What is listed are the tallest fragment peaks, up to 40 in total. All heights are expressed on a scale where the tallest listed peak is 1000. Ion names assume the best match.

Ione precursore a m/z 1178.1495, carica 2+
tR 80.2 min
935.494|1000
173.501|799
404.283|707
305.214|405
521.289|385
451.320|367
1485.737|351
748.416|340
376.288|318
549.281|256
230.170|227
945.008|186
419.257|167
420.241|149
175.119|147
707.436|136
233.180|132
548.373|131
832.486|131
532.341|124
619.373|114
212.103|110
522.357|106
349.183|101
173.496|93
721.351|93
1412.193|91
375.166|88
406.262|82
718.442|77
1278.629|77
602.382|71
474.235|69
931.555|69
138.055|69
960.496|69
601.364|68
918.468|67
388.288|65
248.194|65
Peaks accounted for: y1+ +K(tmtpro) (451.320), y2+ +A (522.357), y4+ +GQ (707.436), b1+ +(tmtpro)-N (419.257), b2+ +I (532.341), b3+ +S (619.373), b4+ +V (718.442), b5+ +N (832.486), b6+ +V (931.555), b3-H2O+ (601.364), intact tag (305.214)
Top candidate: (tmtpro)-NISVNVLDC(cam)DTIGQAK(tmtpro) [0.99]
PTMs: a TMTpro tag on the N-terminus, carbamidomethylation on C9 and a TMTpro tag on K16; Elemental formula: C88[13C]14H173N23[15N]4O33S; Explained intensity: 22%; Cleavages seen: 9 of 15; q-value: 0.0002; Observed mass: 2354.284 Da; Residues the ladder does not order: L7-I12, G13-Q14

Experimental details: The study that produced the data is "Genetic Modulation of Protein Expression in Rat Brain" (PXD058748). Source species: Rattus norvegicus. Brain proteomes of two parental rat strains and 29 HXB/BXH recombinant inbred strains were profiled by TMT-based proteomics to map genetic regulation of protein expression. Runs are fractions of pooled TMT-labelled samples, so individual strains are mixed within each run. The sample: material: whole brain. Protease used: trypsin. Measured on Orbitrap Fusion (HCD).